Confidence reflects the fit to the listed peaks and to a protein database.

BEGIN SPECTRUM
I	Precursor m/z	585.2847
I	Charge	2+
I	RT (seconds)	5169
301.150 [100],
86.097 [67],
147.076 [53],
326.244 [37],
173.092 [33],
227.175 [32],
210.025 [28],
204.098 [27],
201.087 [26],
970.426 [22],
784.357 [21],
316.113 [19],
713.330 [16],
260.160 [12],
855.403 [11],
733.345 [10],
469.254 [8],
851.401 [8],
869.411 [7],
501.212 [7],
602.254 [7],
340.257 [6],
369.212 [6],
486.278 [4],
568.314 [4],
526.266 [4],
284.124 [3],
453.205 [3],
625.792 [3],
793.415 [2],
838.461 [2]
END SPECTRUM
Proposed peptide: TPSGGAMPGLPGQ
ID confidence: strong, 90%
Not ruled out: -
Mods: none; Elemental formula: C49H80N14O17S; Bonds covered: 4 of 12; Protein match: T-complex protein 1 subunit eta (cct-7, Q9TZS5); Organism: Caenorhabditis elegans
Fragment matches: 86.10 Imm-L/I, 147.08 y1, 204.10 y2, 284.12 y3-NH3, 301.15 y3, 453.21 b6-H2O, 501.21 int(PSGGAM), 568.31 y6, 602.25 b7, 851.40 b10-H2O, 869.41 b10

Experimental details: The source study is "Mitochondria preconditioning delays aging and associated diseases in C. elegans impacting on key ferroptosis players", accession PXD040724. Taxon: Caenorhabditis elegans. Recorded for this sample: material: whole worms; extract: tryptic digest of worm lysate. Proteins were proteolysed with trypsin. The experiment used Q Exactive as its mass spectrometer.